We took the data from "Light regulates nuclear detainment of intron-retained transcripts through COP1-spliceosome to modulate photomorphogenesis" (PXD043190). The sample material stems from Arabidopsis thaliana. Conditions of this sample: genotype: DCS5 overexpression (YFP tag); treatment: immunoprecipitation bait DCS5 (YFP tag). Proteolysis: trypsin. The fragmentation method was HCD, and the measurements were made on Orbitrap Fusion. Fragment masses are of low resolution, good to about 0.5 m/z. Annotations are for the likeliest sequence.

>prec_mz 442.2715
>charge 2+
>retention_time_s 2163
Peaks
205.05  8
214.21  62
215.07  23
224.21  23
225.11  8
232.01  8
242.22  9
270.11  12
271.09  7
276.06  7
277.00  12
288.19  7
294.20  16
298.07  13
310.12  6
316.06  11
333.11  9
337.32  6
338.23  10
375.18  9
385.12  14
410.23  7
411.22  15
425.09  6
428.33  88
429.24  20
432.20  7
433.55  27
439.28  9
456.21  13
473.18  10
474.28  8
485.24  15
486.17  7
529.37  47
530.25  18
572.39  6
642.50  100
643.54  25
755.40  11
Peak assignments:
- a_2, 214.21
- b_2-H2O, 224.21
- b_2, 242.22
- b_3-H2O, 337.32
- b_3-NH3, 338.23
- y_4-H2O, 410.23
- y_4, 428.33
- y_4 iso1, 429.24
- parent-H2O²⁺, 433.55
- b_4-NH3, 439.28
- b_4, 456.21
- y_5, 529.37
- y_5 iso1, 530.25
- y_6, 642.50
- y_6 iso1, 643.54
- y_7, 755.40
Suggested sequence: QIITPVGR
Reliability: 0.99
Elemental formula: C39H70N12O11 | Error: -0.3 ppm | Matched intensity: 66% | Backbone bonds with an ion: 4 of 7 | Observed mass: 882.528 Da | Order not fixed by the main ion series: P5-R8